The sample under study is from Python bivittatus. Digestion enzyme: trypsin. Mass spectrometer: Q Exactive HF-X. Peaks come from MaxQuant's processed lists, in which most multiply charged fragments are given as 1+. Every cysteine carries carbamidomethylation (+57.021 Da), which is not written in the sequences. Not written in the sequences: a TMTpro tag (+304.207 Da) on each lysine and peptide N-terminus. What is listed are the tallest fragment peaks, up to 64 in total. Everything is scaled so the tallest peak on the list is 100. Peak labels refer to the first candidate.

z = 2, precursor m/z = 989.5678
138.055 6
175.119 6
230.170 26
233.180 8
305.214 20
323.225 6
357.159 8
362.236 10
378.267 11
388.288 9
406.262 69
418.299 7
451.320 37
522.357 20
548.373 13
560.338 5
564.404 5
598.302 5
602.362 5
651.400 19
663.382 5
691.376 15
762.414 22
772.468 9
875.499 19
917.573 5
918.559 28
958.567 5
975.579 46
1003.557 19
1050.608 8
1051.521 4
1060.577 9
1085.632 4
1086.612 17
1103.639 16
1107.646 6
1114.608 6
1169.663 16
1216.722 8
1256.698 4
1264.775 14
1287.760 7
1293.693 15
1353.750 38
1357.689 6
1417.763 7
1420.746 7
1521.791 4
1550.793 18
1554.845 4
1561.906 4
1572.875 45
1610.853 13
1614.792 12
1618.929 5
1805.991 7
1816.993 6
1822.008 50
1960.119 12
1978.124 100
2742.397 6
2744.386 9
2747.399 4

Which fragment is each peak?
451.320 (y1 +K) | 522.357 (y2 +A) | 651.400 (y3 +E) | 918.559 (y6 +PGI) | 975.579 (y7 +G) | 1103.639 (y8 +Q) | 1216.722 (y9 +I) | 1287.760 (y10 +A) | 1572.875 (y13 +PGM) | 406.262 (b1 +T) | 560.338 (b3 +PG) | 691.376 (b4 +M) | 762.414 (b5 +A) | 875.499 (b6 +I) | 1003.557 (b7 +Q) | 1060.577 (b8 +G) | 1085.632 (y8-H2O) | 1086.612 (y8-NH3) | 378.267 (a1) | 663.382 (a4) | 1978.124 (parent) | 357.159 (internal-PGMA) | 598.302 (internal-PGMAIQ) | 305.214 (whole tag)

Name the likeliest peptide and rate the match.
TPGMAIQGPGIEAK (almost certain, 99%)

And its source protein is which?
LOW QUALITY PROTEIN: neuroblast differentiation-associated protein AHNAK-like (LOC103063636, A0A9F5N5L0), residues 3214 to 3227.

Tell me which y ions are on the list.
y1, y2, y3, y6, y7, y8, y9, y10 and y13.